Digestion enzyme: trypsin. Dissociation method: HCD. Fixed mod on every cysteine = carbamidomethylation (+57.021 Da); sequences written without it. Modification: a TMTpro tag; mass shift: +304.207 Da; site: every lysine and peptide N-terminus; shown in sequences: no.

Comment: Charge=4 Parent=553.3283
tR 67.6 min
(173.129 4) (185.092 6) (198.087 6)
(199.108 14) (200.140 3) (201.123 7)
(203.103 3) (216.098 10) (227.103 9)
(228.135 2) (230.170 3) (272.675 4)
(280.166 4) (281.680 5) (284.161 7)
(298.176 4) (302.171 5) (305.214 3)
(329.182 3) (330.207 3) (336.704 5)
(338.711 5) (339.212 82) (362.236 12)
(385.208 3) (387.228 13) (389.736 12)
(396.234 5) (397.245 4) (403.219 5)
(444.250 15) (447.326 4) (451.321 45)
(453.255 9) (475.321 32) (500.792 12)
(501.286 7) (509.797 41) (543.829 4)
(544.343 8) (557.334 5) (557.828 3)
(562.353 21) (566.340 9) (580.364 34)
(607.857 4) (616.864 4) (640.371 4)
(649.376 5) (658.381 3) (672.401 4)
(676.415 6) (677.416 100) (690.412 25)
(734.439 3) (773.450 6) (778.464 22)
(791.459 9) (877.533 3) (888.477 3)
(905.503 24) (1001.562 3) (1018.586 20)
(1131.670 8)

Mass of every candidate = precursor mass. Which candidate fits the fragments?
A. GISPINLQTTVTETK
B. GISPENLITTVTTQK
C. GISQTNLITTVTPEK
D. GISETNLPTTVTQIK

C fits best.

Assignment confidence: 99%
Peak assignments: y3 at 677.416 | y3++ at 339.212 | y1 at 451.321 | y2 at 580.364 | b2 at 475.321 | b4 at 690.412 | b6 at 905.503 | y4 at 778.464 | b3 at 562.353 | b7 at 1018.586 | int(TP) at 199.108 | b1 at 362.236 | y4++ at 389.736 | int(SQ) at 216.098 | int(PE) at 227.103 | b5 at 791.459 | b3-H2O at 544.343 | b8 at 1131.670 | int(IS) at 201.123 | int(TTV-H2O) at 284.161 | int(TT-H2O) at 185.092 | int(SQ-H2O) at 198.087 | b5-H2O at 773.450 | int(TTV) at 302.171 | int(TTVT) at 403.219 | y2-H2O++ at 281.680 | int(IS-CO) at 173.129 | int(VTP) at 298.176 | a2 at 447.326 | int(VTP-H2O) at 280.166 | b4-H2O at 672.401 | int(ISQ) at 329.182 | y3-H2O++ at 330.207 | int(NL-CO) at 200.140 | y5 at 877.533 | b6-NH3 at 888.477 | int(TT) at 203.103 | b7-NH3 at 1001.562 | intact tag at 305.214 | int(NL) at 228.135